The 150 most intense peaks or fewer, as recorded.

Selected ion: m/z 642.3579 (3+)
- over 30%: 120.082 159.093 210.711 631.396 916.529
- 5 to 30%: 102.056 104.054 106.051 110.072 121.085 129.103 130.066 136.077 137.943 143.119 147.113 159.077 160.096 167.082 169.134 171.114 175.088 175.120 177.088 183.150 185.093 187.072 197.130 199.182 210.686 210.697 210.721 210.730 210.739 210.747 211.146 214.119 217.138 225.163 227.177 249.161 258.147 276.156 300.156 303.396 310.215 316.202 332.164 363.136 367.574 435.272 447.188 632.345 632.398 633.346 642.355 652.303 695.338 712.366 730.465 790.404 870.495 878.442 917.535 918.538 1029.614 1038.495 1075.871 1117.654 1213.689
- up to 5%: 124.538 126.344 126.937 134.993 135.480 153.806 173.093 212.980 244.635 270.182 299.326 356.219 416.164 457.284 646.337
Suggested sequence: LLEANGNPSIGEVPVLFR
Confidence: 99%
Chemical formula: C87H141N23O26 | Error: +5.2 ppm | Share of listed intensity explained: 42% | Cleavages seen: 9 of 17 | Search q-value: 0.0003 | Residues the ladder does not order: A4-N7, P8-S9, G11-E12, P14-V15, L16-F17
Peak assignments:
- 175.120: y1
- 435.272: y3
- 631.396: y5
- 316.202: y5 2+
- 730.465: y6
- 916.529: y8
- 1029.614: y9
- 1213.689: y11
- 227.177: b2
- 356.219: b3
- 712.366: b7
- 695.338: b7-NH3
- 878.442: b9-H2O
- 199.182: a2
- 642.355: prec 3+
- 258.147: int. SIG
- 300.156: int. IGE
- 310.215: int. PVL
- 457.284: int. PVLF
- 102.056: immonium E
- 120.082: immonium F
- 121.085: immonium F iso1
- 632.398: y5 iso1
- 917.535: y8 iso1
- 918.538: y8 iso2

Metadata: The sample is from Drosophila melanogaster. Protein digestion was performed with trypsin. Note that fragmentation was by HCD.